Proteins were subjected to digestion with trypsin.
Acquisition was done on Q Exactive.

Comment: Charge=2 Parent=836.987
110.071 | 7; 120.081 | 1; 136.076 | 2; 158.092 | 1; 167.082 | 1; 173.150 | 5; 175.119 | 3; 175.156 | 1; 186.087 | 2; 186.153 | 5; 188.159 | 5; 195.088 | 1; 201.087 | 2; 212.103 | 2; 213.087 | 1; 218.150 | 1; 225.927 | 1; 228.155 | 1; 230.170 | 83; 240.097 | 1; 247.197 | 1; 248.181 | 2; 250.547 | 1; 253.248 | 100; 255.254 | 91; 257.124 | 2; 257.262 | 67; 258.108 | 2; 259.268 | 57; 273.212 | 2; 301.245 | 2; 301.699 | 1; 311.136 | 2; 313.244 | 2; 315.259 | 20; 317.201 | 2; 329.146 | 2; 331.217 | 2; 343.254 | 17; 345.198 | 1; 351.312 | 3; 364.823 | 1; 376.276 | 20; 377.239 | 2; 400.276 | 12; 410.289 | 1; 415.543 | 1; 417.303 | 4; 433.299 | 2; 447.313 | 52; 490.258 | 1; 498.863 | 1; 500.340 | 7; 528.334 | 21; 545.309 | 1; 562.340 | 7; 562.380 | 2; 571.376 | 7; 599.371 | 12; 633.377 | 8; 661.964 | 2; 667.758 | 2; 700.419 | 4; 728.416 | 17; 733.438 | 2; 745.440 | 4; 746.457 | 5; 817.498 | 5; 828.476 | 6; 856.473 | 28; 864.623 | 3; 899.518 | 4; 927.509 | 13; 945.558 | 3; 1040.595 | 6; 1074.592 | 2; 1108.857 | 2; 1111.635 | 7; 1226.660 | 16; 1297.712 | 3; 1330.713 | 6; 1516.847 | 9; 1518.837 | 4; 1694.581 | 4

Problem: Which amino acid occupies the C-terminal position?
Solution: Lysine [K].

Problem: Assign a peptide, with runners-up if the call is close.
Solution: (+229.16)-LGQAEQALADAK(+229.16), probability 99%

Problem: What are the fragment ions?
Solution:
  376.276 y1
  447.313 y2
  562.340 y3
  633.377 y4
  746.457 y5
  817.498 y6
  945.558 y7
  1074.592 y8
  1330.713 y11
  343.254 b1
  400.276 b2
  528.334 b3
  599.371 b4
  728.416 b5
  856.473 b6
  927.509 b7
  1040.595 b8
  1111.635 b9
  1226.660 b10
  545.309 y3-NH3
  315.259 a1
  500.340 a3
  571.376 a4
  700.419 a5
  899.518 a7
  828.476 precursor-NH3^2+
  257.124 internal-GQA
  258.108 internal-ADA
  311.136 internal-QAE-H2O
  329.146 internal-QAE
  230.170 tag ion

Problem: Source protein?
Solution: Serine/threonine-protein kinase BSK1-like TPR repeats domain-containing protein (KIW84_030318, A0A9D5AYR8, Pisum sativum), residues 381 to 392.

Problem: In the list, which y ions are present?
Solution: y1, y2, y3, y4, y5, y6, y7, y8 and y11.

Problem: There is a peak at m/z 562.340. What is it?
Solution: The peak at m/z 562.340 is the ion y3, which here means the last 3 residues (DAK), charge 1+.